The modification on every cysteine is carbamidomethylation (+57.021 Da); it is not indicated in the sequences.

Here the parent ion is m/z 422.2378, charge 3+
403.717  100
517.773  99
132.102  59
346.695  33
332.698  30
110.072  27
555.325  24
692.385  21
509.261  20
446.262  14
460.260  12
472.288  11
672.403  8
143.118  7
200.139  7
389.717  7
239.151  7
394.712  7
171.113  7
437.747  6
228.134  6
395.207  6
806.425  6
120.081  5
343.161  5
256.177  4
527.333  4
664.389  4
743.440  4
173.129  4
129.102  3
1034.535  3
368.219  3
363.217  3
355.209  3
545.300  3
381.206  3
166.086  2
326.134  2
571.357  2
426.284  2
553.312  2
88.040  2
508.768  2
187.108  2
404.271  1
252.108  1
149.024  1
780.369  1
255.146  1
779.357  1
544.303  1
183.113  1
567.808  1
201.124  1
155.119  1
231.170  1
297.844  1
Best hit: VRLGEHNIDVL
Match confidence: almost certain
Elemental formula: C55H93N17O17 | Matched intensity: 79% | Backbone bonds with an ion: 8 of 10 | Measured neutral mass: 1263.692 Da | Peptide ends: one end was not made by the enzyme | Order taken from the database: V1-R2, L3-G4
Interpreted peaks:
* 88.040 = immonium D
* 110.072 = immonium H
* 120.081 = b2-NH3^2
* 132.102 = y1
* 143.118 = int LG-CO
* 171.113 = int LG
* 200.139 = int NI-CO
* 228.134 = int NI
* 231.170 = y2
* 239.151 = b2-NH3
* 252.108 = int HN
* 256.177 = b2
* 343.161 = int NID
* 346.695 = b6^2
* 394.712 = b7-H2O^2
* 395.207 = b7-NH3^2
* 403.717 = b7^2
* 426.284 = b4
* 460.260 = b8^2
* 508.768 = b9-H2O^2
* 509.261 = b9-NH3^2
* 517.773 = b9^2
* 527.333 = a5
* 555.325 = b5
* 664.389 = a6
* 692.385 = b6
* 806.425 = b7
* 1034.535 = b9

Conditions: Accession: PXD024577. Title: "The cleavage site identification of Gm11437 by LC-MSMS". The material is from Mus musculus. Recorded for this sample: strain: Sf9 cells; material: purified protein from culture medium (gel band); genotype: expression of mouse Gm11437-FLAG-His; extract: in-gel digestion. Proteins were digested with chymotrypsin. Data acquired on Q Exactive.